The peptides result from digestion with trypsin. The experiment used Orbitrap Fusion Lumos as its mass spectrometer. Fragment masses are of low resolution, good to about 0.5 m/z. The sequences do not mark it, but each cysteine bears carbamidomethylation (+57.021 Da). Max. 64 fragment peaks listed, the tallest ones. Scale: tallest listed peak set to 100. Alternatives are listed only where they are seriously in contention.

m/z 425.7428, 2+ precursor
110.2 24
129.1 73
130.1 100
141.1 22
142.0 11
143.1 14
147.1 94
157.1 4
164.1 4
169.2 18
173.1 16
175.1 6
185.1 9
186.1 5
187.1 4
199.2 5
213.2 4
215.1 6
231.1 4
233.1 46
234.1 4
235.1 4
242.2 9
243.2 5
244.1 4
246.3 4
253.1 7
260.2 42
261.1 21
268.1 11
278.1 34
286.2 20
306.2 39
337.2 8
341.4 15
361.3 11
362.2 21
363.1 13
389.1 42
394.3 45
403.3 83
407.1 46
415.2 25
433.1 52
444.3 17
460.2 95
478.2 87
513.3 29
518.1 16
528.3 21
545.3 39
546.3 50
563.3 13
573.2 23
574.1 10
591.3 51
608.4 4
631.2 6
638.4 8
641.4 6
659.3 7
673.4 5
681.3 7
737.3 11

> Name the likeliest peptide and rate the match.
ERSAFLK - good

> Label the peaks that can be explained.
129.1 y1-H2O, 147.1 y1, 242.2 y2-H2O, 260.2 y2, 268.1 b2-H2O, 286.2 b2, 361.3 y6^2, 389.1 y3-H2O, 407.1 y3, 444.3 b4, 478.2 y4, 563.3 a5, 573.2 b5-H2O, 574.1 b5-H2O iso1, 591.3 b5

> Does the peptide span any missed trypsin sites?
No cut occurred after R2, so the count is 1.

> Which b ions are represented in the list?
b2, b4 and b5.

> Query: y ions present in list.
y1, y2, y3, y4 and y6.